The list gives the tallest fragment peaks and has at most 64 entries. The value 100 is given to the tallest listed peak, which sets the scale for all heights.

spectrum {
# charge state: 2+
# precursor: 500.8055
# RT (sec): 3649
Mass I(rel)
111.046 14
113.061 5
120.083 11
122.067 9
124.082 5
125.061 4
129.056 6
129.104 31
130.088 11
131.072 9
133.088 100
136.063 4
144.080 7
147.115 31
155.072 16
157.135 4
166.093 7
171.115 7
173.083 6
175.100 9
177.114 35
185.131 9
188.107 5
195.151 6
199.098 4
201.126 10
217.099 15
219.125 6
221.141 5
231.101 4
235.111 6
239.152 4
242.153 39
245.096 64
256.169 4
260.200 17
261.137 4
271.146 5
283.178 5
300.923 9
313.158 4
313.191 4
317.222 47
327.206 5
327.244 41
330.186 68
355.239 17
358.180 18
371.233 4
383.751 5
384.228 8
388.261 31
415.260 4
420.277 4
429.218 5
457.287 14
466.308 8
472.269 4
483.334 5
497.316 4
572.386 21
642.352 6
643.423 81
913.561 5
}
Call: D[-18.0106]FIAALAGLK
Conf.: high
Molecular formula: C48H77N11O12 | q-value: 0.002 | From protein: Large ribosomal subunit protein uL4 (rplD, A0A1D2KCZ3) | Position in protein: 138-147 | Protein's organism: Brochothrix thermosphacta | Measured neutral mass: 999.596 Da | Order taken from the database: D1-F2, A5-L6
Peak annotations:
m/z 147.12: y1
m/z 260.20: y2
m/z 317.22: y3
m/z 388.26: y4
m/z 572.39: y6
m/z 643.42: y7
m/z 245.10: b2
m/z 358.18: b3
m/z 429.22: b4
m/z 129.10: y1-H2O
m/z 130.09: y1-NH3
m/z 371.23: y4-NH3
m/z 217.10: a2
m/z 330.19: a3
m/z 157.14: internal-IA-CO
m/z 171.12: internal-GL
m/z 185.13: internal-IA
m/z 242.15: internal-LAG
m/z 256.17: internal-IAA
m/z 313.19: internal-ALAG
m/z 327.21: internal-AALA
m/z 355.24: internal-LAGL
m/z 120.08: immonium F

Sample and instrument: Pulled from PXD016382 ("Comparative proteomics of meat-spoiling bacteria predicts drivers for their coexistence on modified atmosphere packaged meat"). Sample conditions: material: bacterial cells; medium: meat simulation medium; time: exponential growth phase. Protein digestion was performed with trypsin. These are HCD spectra acquired on Q Exactive HF-X.